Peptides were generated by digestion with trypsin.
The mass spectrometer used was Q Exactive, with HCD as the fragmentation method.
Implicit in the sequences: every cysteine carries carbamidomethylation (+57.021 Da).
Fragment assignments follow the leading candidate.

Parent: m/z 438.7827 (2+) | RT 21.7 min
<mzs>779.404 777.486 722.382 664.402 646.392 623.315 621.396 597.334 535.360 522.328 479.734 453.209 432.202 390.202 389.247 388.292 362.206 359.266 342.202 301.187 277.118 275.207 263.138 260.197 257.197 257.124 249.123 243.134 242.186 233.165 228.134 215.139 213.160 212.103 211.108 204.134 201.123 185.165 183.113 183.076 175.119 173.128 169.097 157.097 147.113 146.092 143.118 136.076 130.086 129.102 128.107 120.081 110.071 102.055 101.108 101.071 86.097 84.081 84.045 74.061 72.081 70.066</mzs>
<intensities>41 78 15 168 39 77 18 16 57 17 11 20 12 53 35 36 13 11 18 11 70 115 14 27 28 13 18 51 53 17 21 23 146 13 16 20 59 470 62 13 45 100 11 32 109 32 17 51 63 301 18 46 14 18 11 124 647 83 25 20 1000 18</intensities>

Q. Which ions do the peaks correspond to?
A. {"72.081": "imm V", "86.097": "imm L/I", "185.165": "a2", "129.102": "y1-18", "664.402": "y5", "213.160": "b2", "275.207": "y2", "147.113": "y1", "84.081": "imm K-17", "777.486": "y6", "277.118": "internal EF", "130.086": "y1-17", "535.360": "y4", "390.202": "internal LEF", "242.186": "internal IK", "243.134": "internal LE", "120.081": "imm F", "646.392": "y5-18", "388.292": "y3", "389.247": "y6^2", "257.197": "y2-18", "84.045": "imm E-18", "215.139": "internal LE-28", "342.202": "b3", "249.123": "internal EF-28", "102.055": "imm E", "101.108": "imm K"}

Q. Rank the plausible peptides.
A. VLEFIKK
Chance of being right: 99%
Close rivals: nothing close